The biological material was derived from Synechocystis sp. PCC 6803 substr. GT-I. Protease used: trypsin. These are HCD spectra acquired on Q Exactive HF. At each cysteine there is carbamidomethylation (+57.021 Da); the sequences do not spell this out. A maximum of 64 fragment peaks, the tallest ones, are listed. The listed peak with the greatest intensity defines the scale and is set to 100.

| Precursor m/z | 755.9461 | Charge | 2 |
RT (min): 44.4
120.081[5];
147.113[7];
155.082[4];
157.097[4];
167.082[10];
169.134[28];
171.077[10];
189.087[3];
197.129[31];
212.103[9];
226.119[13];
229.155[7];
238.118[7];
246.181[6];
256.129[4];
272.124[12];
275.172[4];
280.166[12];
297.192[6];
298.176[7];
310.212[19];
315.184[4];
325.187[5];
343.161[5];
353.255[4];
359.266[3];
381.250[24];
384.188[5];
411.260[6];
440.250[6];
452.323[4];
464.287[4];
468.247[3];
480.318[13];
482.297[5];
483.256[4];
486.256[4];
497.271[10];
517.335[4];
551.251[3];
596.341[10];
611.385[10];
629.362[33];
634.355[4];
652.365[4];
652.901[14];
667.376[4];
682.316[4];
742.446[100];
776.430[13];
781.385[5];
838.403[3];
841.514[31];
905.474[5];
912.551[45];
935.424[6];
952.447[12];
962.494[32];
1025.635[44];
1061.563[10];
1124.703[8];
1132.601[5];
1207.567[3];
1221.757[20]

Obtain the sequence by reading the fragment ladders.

The precursor sits at m/z 755.9461 with charge 2+, so the neutral mass is 1509.878 Da.

Reading the y ions from the C-terminus, with water plus a proton (19.018) as the start:
y1 147.113: +128.095 = K
y2 246.181: +99.068 = V
y3 359.266: +113.085 = L/I
y5 517.335: +158.069 = perhaps A + S, or G + T (order unknown)
y7 742.446: +225.111 = perhaps P + Q (order unknown)
y8 841.514: +99.068 = V
y9 912.551: +71.037 = A
y10 1025.635: +113.084 = L/I
y11 1124.703: +99.068 = V
y12 1221.757: +97.054 = P
Beyond the last y ion, up to the whole peptide (MH+): 289.13 = a gap, left open

b series from the N-terminal end, starting value H+ (1.007):
b2 189.087: +188.080 = perhaps G + M, or S + T (order unknown)
b? 486.256: +297.169 = a gap, left open

From b 189.087, y 1221.757 and the neutral mass: 101.05 = T

These steps get as far as [188.080]TPVLAV[225.111][158.069]LVK, leaving the gaps open. Each L may be isoleucine.

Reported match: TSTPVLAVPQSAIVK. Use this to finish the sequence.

188.080 = TS (calculated 188.080)
225.111 = PQ (calculated 225.111)
158.069 = SA (calculated 158.069)
Peptide mass: 1509.877 Da (calculated).

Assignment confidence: 99%
Peak annotations: y1 +K 147.11; y2 +V 246.18; y3 +I 359.27; y5 +SA 517.34; y7 +PQ 742.45; y8 +V 841.51; y9 +A 912.55; y10 +L 1025.64; y11 +V 1124.70; y12 +P 1221.76; y12^2 611.39; b2 +TS 189.09; b5 +TPV 486.26; y2-NH3 229.16; y13-H2O^2 652.90; b2-H2O 171.08; b3-H2O 272.12; b5-H2O 468.25; b7-H2O 652.37; int PV-CO 169.13; int PV 197.13; int PQ 226.12; int TPV-H2O 280.17; int TPV 298.18; int PVL 310.21; int VPQ 325.19; int PVLA 381.25; int PQSA 384.19; int TPVL 411.26; int PVLAV 480.32; int PQSAI 497.27; int PQSAIV 596.34